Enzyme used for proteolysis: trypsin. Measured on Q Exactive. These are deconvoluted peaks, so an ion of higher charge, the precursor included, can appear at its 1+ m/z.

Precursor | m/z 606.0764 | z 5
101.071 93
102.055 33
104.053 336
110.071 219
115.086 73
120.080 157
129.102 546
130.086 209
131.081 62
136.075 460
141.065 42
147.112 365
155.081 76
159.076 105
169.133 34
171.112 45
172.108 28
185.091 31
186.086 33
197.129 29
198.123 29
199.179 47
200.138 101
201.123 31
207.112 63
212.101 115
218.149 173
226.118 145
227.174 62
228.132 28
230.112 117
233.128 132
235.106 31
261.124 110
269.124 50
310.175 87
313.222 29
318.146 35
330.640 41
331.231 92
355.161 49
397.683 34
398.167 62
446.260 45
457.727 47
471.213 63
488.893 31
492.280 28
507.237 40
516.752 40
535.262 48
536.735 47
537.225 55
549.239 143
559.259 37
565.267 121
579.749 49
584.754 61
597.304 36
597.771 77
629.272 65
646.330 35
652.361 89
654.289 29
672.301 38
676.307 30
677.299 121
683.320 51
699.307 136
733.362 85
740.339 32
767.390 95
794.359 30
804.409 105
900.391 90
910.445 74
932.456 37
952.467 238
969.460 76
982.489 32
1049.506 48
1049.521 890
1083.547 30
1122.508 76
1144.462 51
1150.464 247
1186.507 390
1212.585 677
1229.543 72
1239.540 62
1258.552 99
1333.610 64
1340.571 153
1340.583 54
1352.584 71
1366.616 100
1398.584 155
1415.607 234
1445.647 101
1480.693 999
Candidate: IGM[Oxidation]THTHFMNATGMPQEGHQASAEDLAK, probability 0.99
Modified residues: oxidation on M3 | Chemical formula: C126H196N38O43S3 | Mass error: -0.8 ppm | Matched intensity: 51% | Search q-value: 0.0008 | Neutral mass: 3025.346 Da | Order not shown by the fragments: I1-G2, T4-H7, T12-G13, P15-G18, A23-E24
Labelled peaks:
immonium Q	101.071
immonium E	102.055
immonium M	104.053
immonium H	110.071
immonium F	120.080
y1-H2O+	129.102
y1-NH3+	130.086
y1+	147.112
b2+	171.112
y2-H2O+	200.138
y2-NH3+	201.123
int ATG-H2O	212.101
y2+	218.149
int ATG	230.112
y3-H2O+	313.222
b3+	318.146
y3+	331.231
int PQE	355.161
b7++	397.683
y4+	446.260
y9-H2O++	457.727
b8++	471.213
y10++	535.262
b9++	536.735
int PQEGH	549.239
b10-H2O++	584.754
b11++	629.272
y6+	646.330
int PQEGHQ	677.299
y13-H2O++	683.320
b13-H2O++	699.307
y7+	733.362
b7+	794.359
y8+	804.409
y9+	932.456
b10-CH4SO+	1122.508
b10+	1186.507
b11-H2O+	1239.540
b12-H2O+	1340.583
y13-NH3+	1366.616
b13-NH3+	1398.584
b13+	1415.607
y14+	1480.693